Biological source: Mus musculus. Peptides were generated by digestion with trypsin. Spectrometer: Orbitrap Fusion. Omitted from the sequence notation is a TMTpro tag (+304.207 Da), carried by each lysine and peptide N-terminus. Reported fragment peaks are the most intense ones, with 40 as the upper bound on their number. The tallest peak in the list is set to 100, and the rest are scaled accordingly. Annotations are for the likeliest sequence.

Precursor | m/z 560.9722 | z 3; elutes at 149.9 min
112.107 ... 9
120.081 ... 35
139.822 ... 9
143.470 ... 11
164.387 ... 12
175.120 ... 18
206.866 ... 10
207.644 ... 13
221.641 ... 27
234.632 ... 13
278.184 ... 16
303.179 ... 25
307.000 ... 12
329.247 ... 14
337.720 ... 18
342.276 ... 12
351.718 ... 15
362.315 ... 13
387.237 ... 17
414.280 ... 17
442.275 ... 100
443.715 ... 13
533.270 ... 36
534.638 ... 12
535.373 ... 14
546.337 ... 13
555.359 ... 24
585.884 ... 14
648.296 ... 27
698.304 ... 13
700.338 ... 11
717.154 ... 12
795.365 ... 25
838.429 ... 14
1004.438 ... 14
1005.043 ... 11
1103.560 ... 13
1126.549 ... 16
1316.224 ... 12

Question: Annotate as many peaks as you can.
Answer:
175.120: y1
303.179: y2
533.270: y4
648.296: y5
795.365: y6
1126.549: y9
442.275: b1
221.641: b1^2
555.359: b2
278.184: b2^2
351.718: b3^2
387.237: b4^2
414.280: a1
120.081: imm. F

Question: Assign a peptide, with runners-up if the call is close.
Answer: HIFALFN[+0.9840]TEQR
P(correct): 0.99
Runners-up: nothing close